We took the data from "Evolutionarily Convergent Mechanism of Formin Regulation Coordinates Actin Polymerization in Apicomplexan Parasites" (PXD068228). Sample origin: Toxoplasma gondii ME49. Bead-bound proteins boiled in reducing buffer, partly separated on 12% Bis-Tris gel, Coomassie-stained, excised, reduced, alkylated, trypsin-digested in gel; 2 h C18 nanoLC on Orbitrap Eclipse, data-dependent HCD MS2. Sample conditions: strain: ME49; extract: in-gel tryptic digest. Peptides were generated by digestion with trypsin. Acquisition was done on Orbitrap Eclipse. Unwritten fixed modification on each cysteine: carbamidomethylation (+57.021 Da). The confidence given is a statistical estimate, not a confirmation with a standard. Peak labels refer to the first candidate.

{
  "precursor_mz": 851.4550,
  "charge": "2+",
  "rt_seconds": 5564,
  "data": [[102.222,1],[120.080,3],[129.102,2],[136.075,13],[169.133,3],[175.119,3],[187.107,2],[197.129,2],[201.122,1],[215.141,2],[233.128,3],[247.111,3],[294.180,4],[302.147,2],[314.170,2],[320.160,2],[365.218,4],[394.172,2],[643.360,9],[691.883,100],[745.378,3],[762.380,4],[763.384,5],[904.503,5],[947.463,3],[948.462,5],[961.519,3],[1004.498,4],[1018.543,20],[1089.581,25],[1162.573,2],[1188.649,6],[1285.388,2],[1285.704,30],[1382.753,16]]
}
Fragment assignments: y1 at 175.12, y7 at 904.50, y8 at 961.52, y9 at 1018.54, y10 at 1089.58, y11 at 1188.65, y12 at 1285.70, y12(2+) at 643.36, y13 at 1382.75, y13(2+) at 691.88, b3 at 320.16, b3-H2O at 302.15, a2 at 129.10, int(PV-CO) at 169.13, int(PV) at 197.13, int(PPV) at 294.18, int(PPVA) at 365.22, Y immonium at 136.08
First choice: GVYPPVAGGPVYWALR - very likely, 90%
Modifications: none; Cleavages seen: 8 of 15; Protein's organism: Toxoplasma gondii